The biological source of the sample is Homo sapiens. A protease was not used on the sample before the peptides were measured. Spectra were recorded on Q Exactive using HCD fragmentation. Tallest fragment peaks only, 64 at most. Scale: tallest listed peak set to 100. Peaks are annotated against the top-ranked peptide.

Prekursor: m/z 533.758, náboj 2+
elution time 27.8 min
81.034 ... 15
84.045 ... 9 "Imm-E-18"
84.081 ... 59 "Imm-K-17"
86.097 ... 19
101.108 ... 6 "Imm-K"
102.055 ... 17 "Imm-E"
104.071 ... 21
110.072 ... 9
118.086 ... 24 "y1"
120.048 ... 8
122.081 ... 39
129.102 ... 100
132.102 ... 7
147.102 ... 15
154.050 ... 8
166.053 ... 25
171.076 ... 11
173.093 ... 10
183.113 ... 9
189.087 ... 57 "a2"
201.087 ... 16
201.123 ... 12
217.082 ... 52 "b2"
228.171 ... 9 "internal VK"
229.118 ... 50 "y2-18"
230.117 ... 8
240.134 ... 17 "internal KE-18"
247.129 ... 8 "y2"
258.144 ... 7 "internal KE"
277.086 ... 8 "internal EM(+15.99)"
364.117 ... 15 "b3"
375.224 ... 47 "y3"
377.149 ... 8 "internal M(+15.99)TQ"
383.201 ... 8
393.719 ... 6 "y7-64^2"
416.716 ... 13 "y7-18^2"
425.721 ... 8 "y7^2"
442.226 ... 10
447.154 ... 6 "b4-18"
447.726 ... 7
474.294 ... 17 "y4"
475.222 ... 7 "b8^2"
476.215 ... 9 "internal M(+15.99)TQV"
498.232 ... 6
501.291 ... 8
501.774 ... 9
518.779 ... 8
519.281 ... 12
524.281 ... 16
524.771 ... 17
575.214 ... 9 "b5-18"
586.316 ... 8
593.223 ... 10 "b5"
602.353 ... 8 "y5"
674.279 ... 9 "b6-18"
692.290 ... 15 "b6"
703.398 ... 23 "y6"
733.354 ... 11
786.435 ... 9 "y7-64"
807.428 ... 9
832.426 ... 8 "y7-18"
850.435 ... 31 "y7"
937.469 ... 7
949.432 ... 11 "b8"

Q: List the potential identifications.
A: SEM(+15.99)TQVKEV
Probability correct: 0.99